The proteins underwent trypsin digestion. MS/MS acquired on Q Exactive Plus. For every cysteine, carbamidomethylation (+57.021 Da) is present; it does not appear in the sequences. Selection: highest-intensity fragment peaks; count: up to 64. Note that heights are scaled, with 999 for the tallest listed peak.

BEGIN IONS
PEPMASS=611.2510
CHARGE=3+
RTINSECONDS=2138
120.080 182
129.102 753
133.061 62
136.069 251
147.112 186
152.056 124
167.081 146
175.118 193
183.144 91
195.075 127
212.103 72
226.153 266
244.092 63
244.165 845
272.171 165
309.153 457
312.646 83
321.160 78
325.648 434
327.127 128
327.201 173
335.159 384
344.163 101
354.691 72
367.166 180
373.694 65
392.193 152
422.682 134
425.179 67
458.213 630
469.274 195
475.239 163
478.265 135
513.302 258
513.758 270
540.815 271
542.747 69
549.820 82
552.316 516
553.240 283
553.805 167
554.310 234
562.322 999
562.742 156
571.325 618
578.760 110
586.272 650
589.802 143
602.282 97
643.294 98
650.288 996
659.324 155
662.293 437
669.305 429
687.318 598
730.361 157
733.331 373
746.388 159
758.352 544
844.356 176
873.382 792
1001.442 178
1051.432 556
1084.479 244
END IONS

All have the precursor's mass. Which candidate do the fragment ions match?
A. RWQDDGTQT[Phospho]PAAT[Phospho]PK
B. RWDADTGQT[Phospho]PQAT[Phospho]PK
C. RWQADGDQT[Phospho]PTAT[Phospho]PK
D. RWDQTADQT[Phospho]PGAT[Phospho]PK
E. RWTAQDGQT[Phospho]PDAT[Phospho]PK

Candidate D. Ion types: b and y; matched: 4 for A, 5 for B, 3 for C, 13 for D and 4 for E.

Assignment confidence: 99%
Interpreted peaks: y1-H2O at 129.102 | y1 at 147.112 | y2-H2O at 226.153 | int DQ at 244.092 | y2 at 244.165 | y6++ at 325.648 | y3-H3PO4 at 327.201 | b5-H2O++ at 335.159 | b5++ at 344.163 | y7-H3PO4++ at 367.166 | y3 at 425.179 | b3 at 458.213 | b9-H3PO4++ at 542.747 | y6-H3PO4 at 552.316 | y5 at 553.240 | b4 at 586.272 | y6 at 650.288 | a5 at 659.324 | b5-H2O at 669.305 | b5 at 687.318 | a6 at 730.361 | y7-H3PO4 at 733.331 | b6 at 758.352 | b7 at 873.382 | b8 at 1001.442 | b9-H3PO4 at 1084.479